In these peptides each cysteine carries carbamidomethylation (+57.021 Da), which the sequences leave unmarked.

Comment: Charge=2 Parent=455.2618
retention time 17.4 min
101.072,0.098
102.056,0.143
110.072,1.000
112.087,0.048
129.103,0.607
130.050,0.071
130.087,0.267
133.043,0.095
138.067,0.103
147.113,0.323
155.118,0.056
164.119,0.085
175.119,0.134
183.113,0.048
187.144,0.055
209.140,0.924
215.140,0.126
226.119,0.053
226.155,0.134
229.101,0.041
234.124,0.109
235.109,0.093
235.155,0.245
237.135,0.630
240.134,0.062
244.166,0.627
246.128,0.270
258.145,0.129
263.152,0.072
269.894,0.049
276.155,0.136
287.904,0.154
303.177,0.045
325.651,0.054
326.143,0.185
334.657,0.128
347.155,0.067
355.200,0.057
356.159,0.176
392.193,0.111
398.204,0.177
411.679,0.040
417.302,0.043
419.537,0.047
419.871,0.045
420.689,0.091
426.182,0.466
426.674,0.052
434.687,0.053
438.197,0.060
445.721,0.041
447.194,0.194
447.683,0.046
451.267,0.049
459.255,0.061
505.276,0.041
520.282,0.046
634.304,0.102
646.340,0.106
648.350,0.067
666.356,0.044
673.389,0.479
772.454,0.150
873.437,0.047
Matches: {"HVTLSQPK": "98%"}
Mods: none
Formula: C40H68N12O12
Theoretical neutral mass: 908.5080 Da
Share of listed intensity explained: 56%
Cleavages seen: 5 of 7
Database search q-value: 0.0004
Protein: Beta-2-microglobulin (B2M, P61769)
Cleavage: one end was not made by the enzyme
Residues whose order the peaks leave open: T3-L4, S5-Q6
Explained peaks:
Imm-Q: 101.07
Imm-H: 110.07
y1-H2O: 129.10
y1-NH3: 130.09
y1: 147.11
int. TL-CO: 187.14
a2: 209.14
int. TL: 215.14
int. QP: 226.12
y2-H2O: 226.16
b2: 237.14
y2: 244.17
y3-NH3: 355.20
b4: 451.27
y4: 459.26
b6-H2O: 648.35
b6: 666.36
y6: 673.39
y7: 772.45

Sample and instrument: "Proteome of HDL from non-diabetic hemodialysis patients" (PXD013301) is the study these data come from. Sample: Homo sapiens. Recorded for this sample: material: HDL from plasma; clinical group: hemodialysis, non-diabetic. The enzyme used for digestion was trypsin. The instrument used was Q Exactive.